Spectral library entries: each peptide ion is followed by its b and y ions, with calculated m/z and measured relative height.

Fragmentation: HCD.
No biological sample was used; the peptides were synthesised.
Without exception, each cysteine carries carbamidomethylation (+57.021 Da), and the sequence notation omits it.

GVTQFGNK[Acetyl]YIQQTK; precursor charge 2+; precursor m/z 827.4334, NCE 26
m=147.113 i=9 (y1)
m=157.097 i=16 (b2)
m=248.160 i=21 (y2)
m=258.145 i=14 (b3)
m=376.219 i=25 (y3)
m=386.203 i=11 (b4)
m=504.278 i=51 (y4)
m=532.790 i=1 (y8^2)
m=533.272 i=16 (b5)
m=561.301 i=2 (y9^2)
m=590.293 i=3 (b6)
m=617.362 i=33 (y5)
m=634.835 i=19 (y10^2)
m=698.865 i=13 (y11^2)
m=704.336 i=4 (b7)
m=749.388 i=26 (y12^2)
m=780.425 i=48 (y6)
m=874.442 i=9 (b8)
m=950.531 i=21 (y7)
m=1037.505 i=5 (b9)
m=1064.573 i=18 (y8)
m=1121.595 i=100 (y9)
m=1150.589 i=6 (b10)
m=1268.663 i=69 (y10)
m=1278.648 i=3 (b11)
m=1396.722 i=7 (y11)
m=1406.706 i=2 (b12)
m=1497.770 i=4 (y12)
m=1507.754 i=1 (b13)

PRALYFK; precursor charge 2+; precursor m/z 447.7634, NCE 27
m=147.113 i=53 (y1)
m=254.161 i=7 (b2)
m=294.181 i=28 (y2)
m=301.176 i=5 (b5^2)
m=325.198 i=2 (b3)
m=438.282 i=22 (b4)
m=457.245 i=6 (y3)
m=601.346 i=100 (b5)
m=641.366 i=4 (y5)
m=748.414 i=68 (b6)

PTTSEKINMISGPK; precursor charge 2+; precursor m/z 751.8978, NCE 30
m=147.113 i=33 (y1)
m=199.108 i=33 (b2)
m=244.166 i=33 (y2)
m=301.187 i=33 (y3)
m=388.219 i=56 (y4)
m=516.230 i=11 (b5)
m=644.325 i=33 (b6)
m=652.848 i=100 (y12^2)
m=703.371 i=78 (y13^2)
m=746.387 i=56 (y7)
m=859.471 i=67 (y8)
m=987.566 i=56 (y9)
m=1116.608 i=11 (y10)
m=1203.640 i=33 (y11)
m=1304.688 i=44 (y12)

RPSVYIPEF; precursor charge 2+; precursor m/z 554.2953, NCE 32
m=166.086 i=32 (y1)
m=295.129 i=4 (y2)
m=358.708 i=1 (b6^2)
m=392.182 i=43 (y3)
m=440.262 i=4 (b4)
m=603.325 i=35 (b5)
m=716.409 i=100 (b6)
m=942.504 i=24 (b8)

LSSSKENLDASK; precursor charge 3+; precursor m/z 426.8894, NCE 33
m=147.113 i=49 (y1)
m=201.123 i=25 (b2)
m=234.145 i=60 (y2)
m=267.150 i=2 (y5^2)
m=305.182 i=69 (y3)
m=420.209 i=38 (y4)
m=452.740 i=40 (y8^2)
m=487.743 i=6 (b9^2)
m=496.256 i=43 (y9^2)
m=533.293 i=19 (y5)
m=539.772 i=49 (y10^2)
m=583.288 i=100 (y11^2)
m=647.336 i=45 (y6)
m=746.368 i=7 (b7)
m=776.378 i=88 (y7)
m=904.473 i=21 (y8)
m=974.479 i=3 (b9)
m=991.505 i=14 (y9)

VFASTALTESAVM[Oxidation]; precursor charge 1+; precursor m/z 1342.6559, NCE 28
m=166.053 i=30 (y1)
m=247.144 i=10 (b2)
m=265.122 i=60 (y2)
m=318.181 i=20 (b3)
m=336.159 i=20 (y3)
m=405.213 i=8 (b4)
m=423.191 i=43 (y4)
m=506.261 i=16 (b5)
m=552.233 i=16 (y5)
m=577.298 i=100 (b6)
m=653.281 i=60 (y6)
m=690.382 i=74 (b7)
m=766.365 i=25 (y7)
m=791.430 i=35 (b8)
m=837.402 i=7 (y8)
m=920.472 i=45 (b9)
m=1007.504 i=31 (b10)
m=1025.482 i=4 (y10)
m=1078.542 i=27 (b11)
m=1177.610 i=17 (b12)

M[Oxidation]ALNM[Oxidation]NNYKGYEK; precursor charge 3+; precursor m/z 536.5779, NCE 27
m=147.113 i=18 (y1)
m=219.080 i=34 (b2)
m=276.155 i=5 (y2)
m=332.164 i=16 (b3)
m=496.240 i=24 (y4)
m=508.246 i=8 (y8^2)
m=581.763 i=13 (y9^2)
m=624.335 i=11 (y5)
m=638.785 i=95 (y10^2)
m=695.327 i=100 (y11^2)
m=730.846 i=42 (y12^2)
m=787.398 i=8 (y6)

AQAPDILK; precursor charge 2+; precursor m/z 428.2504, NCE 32
m=147.113 i=21 (y1)
m=200.103 i=95 (b2)
m=260.197 i=28 (y2)
m=271.140 i=13 (b3)
m=293.184 i=24 (y5^2)
m=373.281 i=22 (y3)
m=488.308 i=11 (y4)
m=585.361 i=61 (y5)
m=656.398 i=100 (y6)
m=784.456 i=2 (y7)

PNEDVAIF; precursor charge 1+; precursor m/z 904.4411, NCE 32
m=212.103 i=29 (b2)
m=341.146 i=44 (b3)
m=456.173 i=100 (b4)
m=555.241 i=27 (b5)
m=626.278 i=44 (b6)
m=739.362 i=7 (b7)

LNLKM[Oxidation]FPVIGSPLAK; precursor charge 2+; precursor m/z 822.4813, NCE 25
m=228.134 i=50 (b2)
m=341.218 i=33 (b3)
m=428.287 i=50 (y4)
m=572.340 i=50 (y6)
m=616.349 i=33 (b5)
m=652.376 i=50 (y12^2)
m=685.424 i=17 (y7)
m=708.918 i=50 (y13^2)
m=763.417 i=33 (b6)
m=765.939 i=17 (y14^2)
m=881.545 i=100 (y9)
m=1028.614 i=67 (y10)
m=1072.622 i=33 (b9)
m=1175.649 i=83 (y11)

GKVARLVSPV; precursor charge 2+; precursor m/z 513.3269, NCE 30
m=186.124 i=28 (b2)
m=215.139 i=100 (y2)
m=285.192 i=8 (b3)
m=302.171 i=34 (y3)
m=356.229 i=2 (b4)
m=362.745 i=2 (b7^2)
m=406.261 i=6 (b8^2)
m=454.787 i=16 (b9^2)
m=484.816 i=2 (y9^2)
m=512.330 i=3 (b5)
m=625.414 i=5 (b6)
m=670.425 i=4 (y6)
m=724.483 i=36 (b7)
m=741.462 i=27 (y7)
m=811.515 i=45 (b8)
m=840.530 i=47 (y8)